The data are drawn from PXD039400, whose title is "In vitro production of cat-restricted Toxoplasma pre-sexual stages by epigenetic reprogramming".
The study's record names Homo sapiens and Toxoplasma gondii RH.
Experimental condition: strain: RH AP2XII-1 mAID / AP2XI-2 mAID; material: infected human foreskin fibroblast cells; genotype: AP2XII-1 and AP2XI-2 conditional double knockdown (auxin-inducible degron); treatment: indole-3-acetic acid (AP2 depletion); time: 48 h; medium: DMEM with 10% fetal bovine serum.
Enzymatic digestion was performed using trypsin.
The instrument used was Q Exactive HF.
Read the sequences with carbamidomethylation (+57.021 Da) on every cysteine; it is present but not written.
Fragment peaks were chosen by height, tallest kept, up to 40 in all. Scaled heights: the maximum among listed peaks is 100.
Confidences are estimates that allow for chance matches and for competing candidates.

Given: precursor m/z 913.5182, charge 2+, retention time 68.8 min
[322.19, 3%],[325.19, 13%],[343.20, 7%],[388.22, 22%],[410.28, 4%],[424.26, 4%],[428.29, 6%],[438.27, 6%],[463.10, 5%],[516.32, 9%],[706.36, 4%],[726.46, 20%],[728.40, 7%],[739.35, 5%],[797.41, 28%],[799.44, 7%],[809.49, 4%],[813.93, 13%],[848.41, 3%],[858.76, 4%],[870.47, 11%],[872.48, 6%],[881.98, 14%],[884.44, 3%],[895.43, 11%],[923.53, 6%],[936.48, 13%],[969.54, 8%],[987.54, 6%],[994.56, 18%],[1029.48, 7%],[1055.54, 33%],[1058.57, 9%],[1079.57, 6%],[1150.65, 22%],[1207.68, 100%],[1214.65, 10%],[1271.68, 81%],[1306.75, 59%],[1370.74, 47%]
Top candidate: LGATIVGGVANM(ox)PIKPGSK 0.99
Mods: oxidation on M12
Calculated monoisotopic mass: 1825.0132 Da
Precursor error: +4.8 ppm
Explained intensity: 64%
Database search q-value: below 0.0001
Protein: rRNA 2'-O-methyltransferase fibrillarin (BN1205_095540, B6K8L1)
Protein's organism: Toxoplasma gondii
Precursor neutral mass: 1825.022 Da
Peak labels:
[322.19, 3%] (?),[325.19, 13%] (b4-H2O),[343.20, 7%] (b4),[388.22, 22%] (y4),[410.28, 4%] (?),[424.26, 4%] (?),[428.29, 6%] (?),[438.27, 6%] (b5-H2O),[463.10, 5%] (?),[516.32, 9%] (y5),[706.36, 4%] (?),[726.46, 20%] (y7),[728.40, 7%] (?),[739.35, 5%] (?),[797.41, 28%] (?),[799.44, 7%] (?),[809.49, 4%] (y8-CH4SO),[813.93, 13%] (?),[848.41, 3%] (?),[858.76, 4%] (?),[870.47, 11%] (?),[872.48, 6%] (?),[881.98, 14%] (?),[884.44, 3%] (?),[895.43, 11%] (?),[923.53, 6%] (y9-CH4SO),[936.48, 13%] (?),[969.54, 8%] (?),[987.54, 6%] (y9),[994.56, 18%] (y10-CH4SO),[1029.48, 7%] (?),[1055.54, 33%] (?),[1058.57, 9%] (y10),[1079.57, 6%] (?),[1150.65, 22%] (?),[1207.68, 100%] (y13-CH4SO),[1214.65, 10%] (y12),[1271.68, 81%] (y13),[1306.75, 59%] (y14-CH4SO),[1370.74, 47%] (y14)